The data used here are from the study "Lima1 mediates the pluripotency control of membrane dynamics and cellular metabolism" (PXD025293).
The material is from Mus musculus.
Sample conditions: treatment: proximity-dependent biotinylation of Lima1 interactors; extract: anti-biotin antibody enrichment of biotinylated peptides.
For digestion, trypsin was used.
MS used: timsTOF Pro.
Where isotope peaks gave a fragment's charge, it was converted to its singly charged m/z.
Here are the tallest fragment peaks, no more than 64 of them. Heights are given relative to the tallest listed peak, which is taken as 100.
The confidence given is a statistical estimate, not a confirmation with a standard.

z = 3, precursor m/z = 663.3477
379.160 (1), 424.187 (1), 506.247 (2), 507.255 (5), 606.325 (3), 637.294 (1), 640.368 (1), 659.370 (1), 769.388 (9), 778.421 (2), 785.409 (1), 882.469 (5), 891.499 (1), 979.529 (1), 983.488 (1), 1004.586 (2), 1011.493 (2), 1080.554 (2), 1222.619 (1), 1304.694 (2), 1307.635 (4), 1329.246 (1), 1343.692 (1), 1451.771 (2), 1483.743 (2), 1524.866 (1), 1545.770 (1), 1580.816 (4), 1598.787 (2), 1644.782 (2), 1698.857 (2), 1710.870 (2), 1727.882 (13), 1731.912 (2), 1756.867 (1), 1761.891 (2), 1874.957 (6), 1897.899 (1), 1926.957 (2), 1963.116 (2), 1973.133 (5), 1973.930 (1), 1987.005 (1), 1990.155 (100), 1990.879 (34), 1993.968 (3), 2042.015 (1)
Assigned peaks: 778.421 y6; 891.499 y7 +L; 1004.586 y8 +L; 1304.694 y10 +YH; 1451.771 y11 +F; 1580.816 y12 +E; 1727.882 y13 +F; 1874.957 y14 +F; 1710.870 y13-NH3; 1307.635 b10-NH3
Proposed peptide: LFFEFYHLLNYTRPK 99%
Modified residues: none | Chemical formula: C99H138N22O22 | Calculated monoisotopic mass: 1987.0356 Da | Cleavages seen: 8 of 14 | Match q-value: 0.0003 | Protein match: DNA (cytosine-5)-methyltransferase 3B (Dnmt3b, O88509) | Measured neutral mass: 1987.021 Da | Order taken from the database: Y6-H7, N10-K15